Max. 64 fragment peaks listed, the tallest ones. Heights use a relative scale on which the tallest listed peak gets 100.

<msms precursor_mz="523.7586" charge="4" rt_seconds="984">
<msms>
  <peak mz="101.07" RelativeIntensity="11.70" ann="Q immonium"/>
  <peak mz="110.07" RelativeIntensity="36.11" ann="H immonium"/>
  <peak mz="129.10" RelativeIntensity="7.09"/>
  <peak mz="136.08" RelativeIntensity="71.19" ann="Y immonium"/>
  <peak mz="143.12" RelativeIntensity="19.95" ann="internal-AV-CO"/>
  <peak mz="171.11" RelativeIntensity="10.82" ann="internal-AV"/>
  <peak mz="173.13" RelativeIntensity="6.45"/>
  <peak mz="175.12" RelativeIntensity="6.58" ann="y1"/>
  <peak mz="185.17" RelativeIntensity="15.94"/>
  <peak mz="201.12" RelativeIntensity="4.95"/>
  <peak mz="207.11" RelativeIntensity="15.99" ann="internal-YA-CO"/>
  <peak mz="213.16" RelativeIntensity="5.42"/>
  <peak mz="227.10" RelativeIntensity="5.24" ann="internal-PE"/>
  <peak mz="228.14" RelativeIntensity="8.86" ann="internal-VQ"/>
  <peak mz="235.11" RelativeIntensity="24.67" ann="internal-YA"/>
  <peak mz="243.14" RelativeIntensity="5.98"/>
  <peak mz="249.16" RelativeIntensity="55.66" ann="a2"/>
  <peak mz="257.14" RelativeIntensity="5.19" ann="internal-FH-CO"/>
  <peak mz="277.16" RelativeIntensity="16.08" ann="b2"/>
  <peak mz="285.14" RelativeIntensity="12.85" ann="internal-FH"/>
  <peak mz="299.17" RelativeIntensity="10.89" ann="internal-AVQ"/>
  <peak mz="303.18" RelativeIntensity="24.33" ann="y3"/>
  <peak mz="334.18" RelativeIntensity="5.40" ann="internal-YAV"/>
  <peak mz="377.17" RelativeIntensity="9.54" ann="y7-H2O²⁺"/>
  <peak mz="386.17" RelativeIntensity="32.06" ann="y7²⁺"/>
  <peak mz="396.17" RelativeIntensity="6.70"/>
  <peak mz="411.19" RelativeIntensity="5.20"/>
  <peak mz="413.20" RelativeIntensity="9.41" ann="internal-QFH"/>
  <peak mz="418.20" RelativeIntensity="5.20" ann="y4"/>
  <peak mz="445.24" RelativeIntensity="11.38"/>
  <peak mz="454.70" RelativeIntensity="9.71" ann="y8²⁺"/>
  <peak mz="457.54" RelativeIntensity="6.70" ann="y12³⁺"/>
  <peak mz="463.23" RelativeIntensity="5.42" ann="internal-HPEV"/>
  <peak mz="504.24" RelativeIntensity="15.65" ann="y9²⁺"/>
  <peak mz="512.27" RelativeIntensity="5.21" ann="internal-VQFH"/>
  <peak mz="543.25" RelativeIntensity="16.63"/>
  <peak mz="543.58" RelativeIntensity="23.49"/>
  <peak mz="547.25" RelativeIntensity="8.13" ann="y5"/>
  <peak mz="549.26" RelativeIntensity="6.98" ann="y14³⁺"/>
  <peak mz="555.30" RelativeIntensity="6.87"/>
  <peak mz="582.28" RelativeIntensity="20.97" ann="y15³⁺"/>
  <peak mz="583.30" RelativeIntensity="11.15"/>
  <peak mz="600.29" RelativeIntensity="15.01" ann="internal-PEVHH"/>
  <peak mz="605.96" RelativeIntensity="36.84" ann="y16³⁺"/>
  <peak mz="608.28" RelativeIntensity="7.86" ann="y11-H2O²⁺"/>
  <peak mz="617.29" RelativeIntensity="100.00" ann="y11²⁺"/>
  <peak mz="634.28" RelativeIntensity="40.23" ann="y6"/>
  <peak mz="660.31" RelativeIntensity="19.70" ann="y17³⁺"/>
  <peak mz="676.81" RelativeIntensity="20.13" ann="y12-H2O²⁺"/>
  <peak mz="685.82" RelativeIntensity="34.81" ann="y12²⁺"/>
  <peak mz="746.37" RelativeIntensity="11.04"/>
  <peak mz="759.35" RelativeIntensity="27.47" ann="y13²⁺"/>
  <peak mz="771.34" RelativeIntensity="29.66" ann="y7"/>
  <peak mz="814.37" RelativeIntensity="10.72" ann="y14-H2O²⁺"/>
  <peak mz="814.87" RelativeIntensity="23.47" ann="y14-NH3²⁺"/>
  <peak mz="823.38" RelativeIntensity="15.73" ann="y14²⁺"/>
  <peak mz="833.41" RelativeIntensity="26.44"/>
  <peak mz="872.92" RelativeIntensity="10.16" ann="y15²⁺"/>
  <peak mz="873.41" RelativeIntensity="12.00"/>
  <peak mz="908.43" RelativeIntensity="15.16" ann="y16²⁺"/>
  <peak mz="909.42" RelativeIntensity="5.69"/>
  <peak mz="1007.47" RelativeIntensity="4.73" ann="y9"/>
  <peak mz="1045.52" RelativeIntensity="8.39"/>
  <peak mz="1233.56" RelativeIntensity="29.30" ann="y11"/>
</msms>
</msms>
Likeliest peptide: IYAVQFHPEVHHSEDGAR (very strong, 99%)
Calculated mass: 2090.9922 Da; Precursor mass error: +6.2 ppm; Matched intensity: 83%; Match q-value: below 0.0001; From protein: GMP synthase [glutamine-hydrolyzing] (guaA, Q72D86); Protein's organism: Nitratidesulfovibrio vulgaris; Observed mass: 2091.005 Da

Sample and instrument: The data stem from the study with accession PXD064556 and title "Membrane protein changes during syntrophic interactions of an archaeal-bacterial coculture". Species in the dataset: Nitratidesulfovibrio vulgaris str. Hildenborough and Methanococcus maripaludis S2. Experimental condition: material: whole cells; medium: CCMA medium, anaerobic, 37 °C; time: stationary phase. The digesting enzyme was trypsin. Instrument: Orbitrap Exploris 480; fragmentation: HCD.